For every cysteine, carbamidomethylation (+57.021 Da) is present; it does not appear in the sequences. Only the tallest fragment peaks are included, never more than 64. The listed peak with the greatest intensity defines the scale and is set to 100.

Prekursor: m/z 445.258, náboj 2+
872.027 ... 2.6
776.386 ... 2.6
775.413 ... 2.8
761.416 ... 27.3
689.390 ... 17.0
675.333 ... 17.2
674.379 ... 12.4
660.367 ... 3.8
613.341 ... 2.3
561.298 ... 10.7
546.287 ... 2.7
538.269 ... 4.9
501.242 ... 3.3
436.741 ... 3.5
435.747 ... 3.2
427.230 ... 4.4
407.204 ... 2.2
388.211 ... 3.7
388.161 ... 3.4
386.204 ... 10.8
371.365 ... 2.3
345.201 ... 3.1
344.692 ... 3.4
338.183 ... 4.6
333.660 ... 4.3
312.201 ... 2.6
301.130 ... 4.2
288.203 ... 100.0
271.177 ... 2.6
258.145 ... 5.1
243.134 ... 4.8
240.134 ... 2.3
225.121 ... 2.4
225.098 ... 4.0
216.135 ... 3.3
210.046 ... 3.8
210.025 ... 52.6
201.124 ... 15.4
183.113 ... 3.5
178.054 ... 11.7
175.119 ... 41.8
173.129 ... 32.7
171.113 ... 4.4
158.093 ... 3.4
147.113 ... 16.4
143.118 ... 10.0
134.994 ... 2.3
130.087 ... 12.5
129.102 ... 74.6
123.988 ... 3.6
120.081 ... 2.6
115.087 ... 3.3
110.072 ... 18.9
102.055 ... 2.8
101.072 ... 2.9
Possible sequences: {"KSKEEIR": "about even, 45%", "KSKEELR": "about even, 45%"}
I/L variants: identical fragment masses.
Precursor neutral mass: 888.501 Da
Peak labels under the best match:
ion	m/z
y1	175.119
y2	288.203
y4	546.287
y5	674.379
y6	761.416
b2	216.135
y1-NH3	158.093
y2-NH3	271.177
precursor-NH3++	436.741
imm(E)	102.055

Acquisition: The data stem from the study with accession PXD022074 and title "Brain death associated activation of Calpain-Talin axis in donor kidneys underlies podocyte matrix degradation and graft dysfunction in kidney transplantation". The sample was sourced from Homo sapiens. The sample: run type: fraction series; material: kidney cortex biopsy, pooled; fraction: gel slice 11. Protein cleavage by trypsin. The instrument in this experiment was Q Exactive HF.